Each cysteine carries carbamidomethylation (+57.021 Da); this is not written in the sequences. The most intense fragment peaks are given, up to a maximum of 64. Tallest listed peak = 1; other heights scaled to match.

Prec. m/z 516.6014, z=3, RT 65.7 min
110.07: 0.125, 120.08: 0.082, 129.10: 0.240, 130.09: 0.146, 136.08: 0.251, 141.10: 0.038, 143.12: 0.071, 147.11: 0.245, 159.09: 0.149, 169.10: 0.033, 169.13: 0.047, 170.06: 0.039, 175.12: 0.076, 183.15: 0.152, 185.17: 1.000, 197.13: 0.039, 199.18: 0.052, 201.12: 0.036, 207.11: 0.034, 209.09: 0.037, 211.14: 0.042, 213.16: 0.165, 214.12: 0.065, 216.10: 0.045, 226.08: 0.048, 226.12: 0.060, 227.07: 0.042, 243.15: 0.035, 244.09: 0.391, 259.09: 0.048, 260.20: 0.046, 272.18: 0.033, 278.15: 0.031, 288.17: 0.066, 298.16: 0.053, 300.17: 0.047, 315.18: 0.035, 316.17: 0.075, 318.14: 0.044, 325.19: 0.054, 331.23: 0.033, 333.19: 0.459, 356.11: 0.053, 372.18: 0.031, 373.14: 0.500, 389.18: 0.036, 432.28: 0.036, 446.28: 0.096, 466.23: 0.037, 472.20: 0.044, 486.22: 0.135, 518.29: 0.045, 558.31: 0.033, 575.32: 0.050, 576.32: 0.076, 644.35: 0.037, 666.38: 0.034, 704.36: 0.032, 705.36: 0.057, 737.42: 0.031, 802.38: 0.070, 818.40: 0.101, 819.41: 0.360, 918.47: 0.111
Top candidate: VNYEHNVLLSTMK - probable
Theoretical neutral mass: 1546.7814 Da; Precursor error: +0.6 ppm; Explained intensity: 17%; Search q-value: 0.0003; Observed mass: 1546.782 Da; Order taken from the database: V1-N2, Y3-L9, S10-T11
Peak assignments: H immonium (110.07); y1-H2O (129.10); y1-NH3 (130.09); Y immonium (136.08); y1 (147.11); b2 (214.12); y2 (278.15); y4 (466.23)
Likely interfering peptide: LVNEEIWK (2+), giving b2 (213.16); y2 (333.19); y3 (446.28); y4 (575.32); y5 (704.36); y6 (818.40)

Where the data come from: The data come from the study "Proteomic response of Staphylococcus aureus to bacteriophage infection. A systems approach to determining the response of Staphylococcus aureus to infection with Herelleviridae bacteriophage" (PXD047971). The sample was taken from Staphylococcus aureus. The study asks how a phage-resistant clinical Staphylococcus aureus strain of sequence type 239 responds to infection with a Herelleviridae phage. Exponential cultures were either infected with phage vB_SauM-515A1 at MOI 10 or left uninfected for 30 min, in three biological replicates, and analysed by proteomics alongside transcriptomics. Experimental condition: strain: SA191REV (sequence type 239); material: cells; medium: LB. The digestion used trypsin. Acquisition was done on Q Exactive HF.